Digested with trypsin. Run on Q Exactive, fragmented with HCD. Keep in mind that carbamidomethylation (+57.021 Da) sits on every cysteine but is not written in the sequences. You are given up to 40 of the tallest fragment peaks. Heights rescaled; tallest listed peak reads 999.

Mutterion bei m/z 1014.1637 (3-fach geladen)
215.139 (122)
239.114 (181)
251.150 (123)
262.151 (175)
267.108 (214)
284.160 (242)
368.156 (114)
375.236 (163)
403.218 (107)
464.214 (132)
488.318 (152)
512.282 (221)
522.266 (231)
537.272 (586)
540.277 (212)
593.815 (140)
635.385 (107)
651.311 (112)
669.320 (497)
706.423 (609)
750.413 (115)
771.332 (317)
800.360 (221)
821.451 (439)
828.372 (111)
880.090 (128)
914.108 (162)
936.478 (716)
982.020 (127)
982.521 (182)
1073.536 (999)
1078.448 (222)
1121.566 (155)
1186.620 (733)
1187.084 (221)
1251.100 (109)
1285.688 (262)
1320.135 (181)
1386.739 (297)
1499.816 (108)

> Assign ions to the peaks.
- y2, 262.15
- y3, 375.24
- y4, 488.32
- y5, 635.39
- y6, 706.42
- y7, 821.45
- y8, 936.48
- y9, 1073.54
- y9^2, 537.27
- y10, 1186.62
- y10^2, 593.82
- y11, 1285.69
- y12, 1386.74
- y13, 1499.82
- y13^2, 750.41
- y17^2, 982.02
- y21^2, 1251.10
- b4, 403.22
- b5, 540.28
- b6, 669.32
- b7, 800.36
- b9, 1078.45
- b13^2, 771.33
- b3-18, 284.16
- b5-18, 522.27
- b6-18, 651.31
- a5, 512.28
- internal-TL, 215.14
- internal-TH, 239.11
- internal-LH, 251.15
- internal-HE, 267.11
- internal-THE, 368.16
- internal-YDGK, 464.21
- y17^2 iso1, 982.52

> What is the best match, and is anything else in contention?
  STLTHEMYDGKYDITVLHDDAFIISR (0.99)

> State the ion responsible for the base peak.
Ion: y9. m/z: 1073.536. Corresponds to the last 9 residues (HDDAFIISR), charge 1+.